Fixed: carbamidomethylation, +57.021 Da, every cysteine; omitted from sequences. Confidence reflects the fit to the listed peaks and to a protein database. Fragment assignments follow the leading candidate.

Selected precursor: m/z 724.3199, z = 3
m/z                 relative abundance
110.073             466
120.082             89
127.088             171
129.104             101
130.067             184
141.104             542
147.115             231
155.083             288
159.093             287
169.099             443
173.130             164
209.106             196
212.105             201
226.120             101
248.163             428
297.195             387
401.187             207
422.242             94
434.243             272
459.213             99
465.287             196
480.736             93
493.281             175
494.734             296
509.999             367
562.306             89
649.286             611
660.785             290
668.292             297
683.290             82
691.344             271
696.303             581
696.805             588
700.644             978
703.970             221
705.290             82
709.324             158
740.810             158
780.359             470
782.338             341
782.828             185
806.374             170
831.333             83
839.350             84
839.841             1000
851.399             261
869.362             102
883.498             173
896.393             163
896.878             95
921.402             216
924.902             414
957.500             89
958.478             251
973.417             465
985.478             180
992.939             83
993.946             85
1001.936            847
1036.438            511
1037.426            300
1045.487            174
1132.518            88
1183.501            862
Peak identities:
147.115 → y1
248.163 → y2
434.243 → y3
562.306 → y4
691.344 → y5
806.374 → y6
921.402 → y7
1036.438 → y8
1183.501 → y9
660.785 → y10²⁺
696.303 → y11²⁺
782.338 → y13²⁺
839.841 → y14²⁺
896.393 → y15²⁺
924.902 → y16²⁺
973.417 → y17²⁺
649.286 → y17³⁺
1001.936 → y18²⁺
668.292 → y18³⁺
700.644 → y19³⁺
169.099 → b2
226.120 → b3
493.281 → b6
780.359 → b9
851.399 → b10
494.734 → b11²⁺
683.290 → b14²⁺
740.810 → b15²⁺
869.362 → b17²⁺
129.104 → y1-H2O
831.333 → y14-NH3²⁺
992.939 → y18-H2O²⁺
141.104 → a2
465.287 → a6
127.088 → internal PG-CO
155.083 → internal PG
209.106 → internal AH
212.105 → internal GPG
422.242 → internal PGPGI
110.073 → immonium H
120.082 → immonium F
159.093 → immonium W
696.805 → y11²⁺ isotope
Top hit: APGPGIN[Deamidated]GDAHFDDDEQWTK
Match probability: 98%
Not ruled out: -
Formula: C94H131N25O35; Calculated mass: 2169.9239 Da; Explained intensity: 80%; Protein: Stromelysin-1 (MMP3, P08254); Residues: 186-205; Observed mass: 2169.938 Da

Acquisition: The sample originates from Homo sapiens. Fragmentation: HCD.